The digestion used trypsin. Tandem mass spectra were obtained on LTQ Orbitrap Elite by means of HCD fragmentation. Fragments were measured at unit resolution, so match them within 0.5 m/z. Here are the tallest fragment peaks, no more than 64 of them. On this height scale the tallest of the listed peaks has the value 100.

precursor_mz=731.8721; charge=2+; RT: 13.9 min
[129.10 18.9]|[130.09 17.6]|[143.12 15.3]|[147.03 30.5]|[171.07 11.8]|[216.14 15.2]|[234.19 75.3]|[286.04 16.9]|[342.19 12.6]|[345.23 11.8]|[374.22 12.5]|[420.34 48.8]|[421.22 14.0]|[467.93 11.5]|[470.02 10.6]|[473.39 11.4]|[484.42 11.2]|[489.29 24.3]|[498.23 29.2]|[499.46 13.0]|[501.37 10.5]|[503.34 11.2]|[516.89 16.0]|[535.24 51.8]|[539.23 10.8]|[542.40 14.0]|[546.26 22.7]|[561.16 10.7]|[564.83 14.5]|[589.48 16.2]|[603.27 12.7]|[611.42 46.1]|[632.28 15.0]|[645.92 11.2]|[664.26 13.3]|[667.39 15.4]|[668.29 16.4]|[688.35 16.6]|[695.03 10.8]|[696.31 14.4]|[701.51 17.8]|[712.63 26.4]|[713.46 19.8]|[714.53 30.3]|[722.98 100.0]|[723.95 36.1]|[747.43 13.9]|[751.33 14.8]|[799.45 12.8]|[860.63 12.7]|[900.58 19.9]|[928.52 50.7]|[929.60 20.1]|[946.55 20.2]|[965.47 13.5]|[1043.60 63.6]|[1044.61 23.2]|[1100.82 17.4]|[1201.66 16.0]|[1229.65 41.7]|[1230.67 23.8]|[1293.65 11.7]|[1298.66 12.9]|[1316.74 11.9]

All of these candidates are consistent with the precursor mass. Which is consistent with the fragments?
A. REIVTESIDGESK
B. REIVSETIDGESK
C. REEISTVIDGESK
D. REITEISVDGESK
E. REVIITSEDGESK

Answer E: REVIITSEDGESK.

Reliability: 0.99
Interpreted peaks:
y1	147.03
y2	234.19
y4	420.34
y5	535.24
y6	664.26
y7	751.33
y9	965.47
y11(2+)	589.48
b4	498.23
b5	611.42
b7	799.45
b8	928.52
b9	1043.60
b11	1229.65
b12	1316.74
y2-H2O	216.14
y3-H2O	345.23
b12-H2O	1298.66
a8	900.58
a11	1201.66
y1-H2O or a1	129.10
precursor-H2O(2+)	722.98
y4 iso1	421.22
b8 iso1	929.60
b9 iso1	1044.61
b11 iso1	1230.67